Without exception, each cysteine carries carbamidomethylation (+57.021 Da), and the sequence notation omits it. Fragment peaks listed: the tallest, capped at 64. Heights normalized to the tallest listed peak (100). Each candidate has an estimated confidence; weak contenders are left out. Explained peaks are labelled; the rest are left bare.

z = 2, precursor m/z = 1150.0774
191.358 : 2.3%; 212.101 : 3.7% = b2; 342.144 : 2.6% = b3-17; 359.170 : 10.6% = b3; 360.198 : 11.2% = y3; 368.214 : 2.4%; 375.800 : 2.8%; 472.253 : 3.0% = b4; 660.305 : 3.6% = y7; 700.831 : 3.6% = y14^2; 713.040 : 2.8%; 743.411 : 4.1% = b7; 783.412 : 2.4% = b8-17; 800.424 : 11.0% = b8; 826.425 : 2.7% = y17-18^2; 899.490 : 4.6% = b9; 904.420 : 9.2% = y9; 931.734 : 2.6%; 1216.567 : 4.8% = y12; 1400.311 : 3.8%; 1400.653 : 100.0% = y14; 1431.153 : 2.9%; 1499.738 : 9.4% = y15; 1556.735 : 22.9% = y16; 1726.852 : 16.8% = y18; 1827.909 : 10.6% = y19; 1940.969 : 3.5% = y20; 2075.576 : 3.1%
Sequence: NPFLTGLGVPSPTNPFGAGDQGR (confident)
Mods: none
Elemental formula: C102H155N29O32
Calculated mass: 2298.1393 Da
Precursor mass error: +0.4 ppm
Backbone bonds with an ion: 11 of 22
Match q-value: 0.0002
Source protein: Epsin-3 (Epn3, Q91W69)
Order not shown by the fragments: N1-P2, G6-L7, P10-S11, P12-N14, P15-F16, G17-D20, Q21-R23

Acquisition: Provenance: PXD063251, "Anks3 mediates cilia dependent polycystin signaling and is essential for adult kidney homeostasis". The sample was prepared from Mus musculus. Experimental condition: strain: Pkd1 flox/flox; Pax8rtTA; TetOCre; material: primary kidney cell culture; extract: anti-Anks3 immunoprecipitate, 75 kDa gel band. Proteins were cut into peptides with trypsin. Instrument: Q Exactive Plus.